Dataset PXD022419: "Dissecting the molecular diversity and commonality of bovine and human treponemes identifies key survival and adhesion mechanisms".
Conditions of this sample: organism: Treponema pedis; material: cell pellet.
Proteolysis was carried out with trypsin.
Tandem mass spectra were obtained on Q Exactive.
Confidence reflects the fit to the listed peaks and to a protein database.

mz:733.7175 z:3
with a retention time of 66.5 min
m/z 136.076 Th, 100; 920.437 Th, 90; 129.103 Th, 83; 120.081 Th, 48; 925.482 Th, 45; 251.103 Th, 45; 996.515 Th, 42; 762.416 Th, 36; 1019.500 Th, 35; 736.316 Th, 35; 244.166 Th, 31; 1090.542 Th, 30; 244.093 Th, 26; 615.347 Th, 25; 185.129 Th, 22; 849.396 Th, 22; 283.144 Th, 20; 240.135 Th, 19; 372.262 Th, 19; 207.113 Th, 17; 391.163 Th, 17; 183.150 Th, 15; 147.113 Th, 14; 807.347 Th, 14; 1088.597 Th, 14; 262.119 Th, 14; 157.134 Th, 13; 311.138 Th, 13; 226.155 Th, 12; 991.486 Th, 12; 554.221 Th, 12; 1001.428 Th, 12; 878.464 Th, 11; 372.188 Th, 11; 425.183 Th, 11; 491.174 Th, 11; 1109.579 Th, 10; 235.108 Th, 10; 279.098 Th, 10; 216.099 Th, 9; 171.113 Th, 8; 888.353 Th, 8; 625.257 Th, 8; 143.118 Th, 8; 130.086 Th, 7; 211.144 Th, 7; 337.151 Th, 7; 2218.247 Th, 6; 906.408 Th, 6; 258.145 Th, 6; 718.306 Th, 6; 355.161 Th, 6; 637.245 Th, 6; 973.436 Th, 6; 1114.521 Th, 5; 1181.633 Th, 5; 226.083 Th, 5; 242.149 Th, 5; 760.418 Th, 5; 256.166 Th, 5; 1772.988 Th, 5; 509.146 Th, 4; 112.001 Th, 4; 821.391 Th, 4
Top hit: DYDDKVIAVALAYFNEKPK, probability 99%
Modified residues: none; Formula: C102H155N23O31; Theoretical neutral mass: 2198.1259 Da; Explained intensity: 85%; Bond coverage: 15 of 18; Precursor neutral mass: 2198.131 Da; Order not fixed by the main ion series: D1-Y2, N15-E16
Assignments: 120.081 imm(F), 129.103 y1-H2O, 130.086 y1-NH3, 136.076 imm(Y), 143.118 AV-CO internal, 147.113 y1, 157.134 IA-CO internal, 171.113 AV internal, 185.129 IA internal, 207.113 AY-CO internal, 216.099 NE-CO internal, 226.083 NE-H2O internal, 226.155 y2-H2O, 235.108 AY internal, 240.135 EK-H2O internal, 242.149 y4-H2O²⁺, 244.093 NE internal, 244.166 y2, 251.103 a2, 256.166 ALA internal, 258.145 EK internal, 262.119 FN internal, 279.098 b2, 283.144 YF-CO internal, 311.138 YF internal, 372.188 NEK internal, 372.262 y3, 391.163 FNE internal, 425.183 YFN internal, 509.146 b4, 554.221 YFNE internal, 615.347 y5, 637.245 b5, 718.306 b6-H2O, 736.316 b6, 762.416 y6, 849.396 b7, 920.437 b8, 925.482 y7, 996.515 y8, 1019.500 b9, 1090.542 b10